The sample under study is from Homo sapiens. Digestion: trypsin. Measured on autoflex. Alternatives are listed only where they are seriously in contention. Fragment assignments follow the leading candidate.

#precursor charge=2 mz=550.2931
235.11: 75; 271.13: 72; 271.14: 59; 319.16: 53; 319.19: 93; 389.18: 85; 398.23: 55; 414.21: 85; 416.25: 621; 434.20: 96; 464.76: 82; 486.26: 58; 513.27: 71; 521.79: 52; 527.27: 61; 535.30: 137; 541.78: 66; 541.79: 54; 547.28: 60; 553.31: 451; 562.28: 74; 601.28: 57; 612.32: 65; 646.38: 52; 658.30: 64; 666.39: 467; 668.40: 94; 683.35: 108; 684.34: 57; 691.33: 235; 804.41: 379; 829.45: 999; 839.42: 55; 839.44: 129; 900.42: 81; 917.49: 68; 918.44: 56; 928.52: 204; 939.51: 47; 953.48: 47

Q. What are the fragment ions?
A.
319.19  y3 +TAK
416.25  y4 +P
553.31  y5 +H
666.39  y6 +I
829.45  y7 +Y
928.52  y8 +V
464.76  y8++
521.79  y9++ +N
434.20  b4
547.28  b5 +I
684.34  b6 +H
953.48  b9 +PTA
398.23  y4-H2O
535.30  y5-H2O
513.27  y9-NH3++
541.78  precursor-NH3++
414.21  internal YIH

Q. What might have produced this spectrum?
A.
1. GNVYIHPTAK: 99%

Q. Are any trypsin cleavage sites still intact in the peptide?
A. There are none.

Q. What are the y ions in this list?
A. y3, y4, y5, y6, y7, y8 and y9.

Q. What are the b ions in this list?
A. b4, b5, b6 and b9.